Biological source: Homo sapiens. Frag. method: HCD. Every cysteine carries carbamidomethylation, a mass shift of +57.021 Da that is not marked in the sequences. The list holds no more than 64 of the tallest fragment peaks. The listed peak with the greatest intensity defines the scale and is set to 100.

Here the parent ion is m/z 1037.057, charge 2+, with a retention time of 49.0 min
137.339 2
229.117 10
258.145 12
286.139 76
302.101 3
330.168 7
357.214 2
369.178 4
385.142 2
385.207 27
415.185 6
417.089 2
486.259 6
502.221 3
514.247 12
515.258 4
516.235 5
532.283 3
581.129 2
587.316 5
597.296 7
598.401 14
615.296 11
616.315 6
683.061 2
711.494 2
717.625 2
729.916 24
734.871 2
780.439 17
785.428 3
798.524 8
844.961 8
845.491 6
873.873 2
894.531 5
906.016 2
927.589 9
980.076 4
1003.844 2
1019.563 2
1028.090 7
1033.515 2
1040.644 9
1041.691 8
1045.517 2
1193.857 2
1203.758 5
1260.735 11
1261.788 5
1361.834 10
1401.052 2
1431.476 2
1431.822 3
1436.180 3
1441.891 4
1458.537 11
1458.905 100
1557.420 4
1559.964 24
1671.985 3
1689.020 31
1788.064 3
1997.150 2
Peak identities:
- y5, 598.40
- y7, 798.52
- y9, 1040.64
- y11, 1260.74
- y13++, 729.92
- y14++, 780.44
- y15++, 844.96
- b3, 286.14
- b4, 385.21
- b5, 514.25
- b6, 615.30
- a3, 258.15
- a4, 357.21
- internal VE, 229.12
Proposed sequence: DGLVETPTGYIESLPRVVK
Confidence: 0.99
Modifications: none; Formula: C93H153N23O30; Calculated monoisotopic mass: 2072.1154 Da; Explained intensity: 41%; Protein's organism: Homo sapiens; Stretches of unproven order: D1-L3, P7-T8, G9-Y10, I11-E12, S13-L14, P15-K19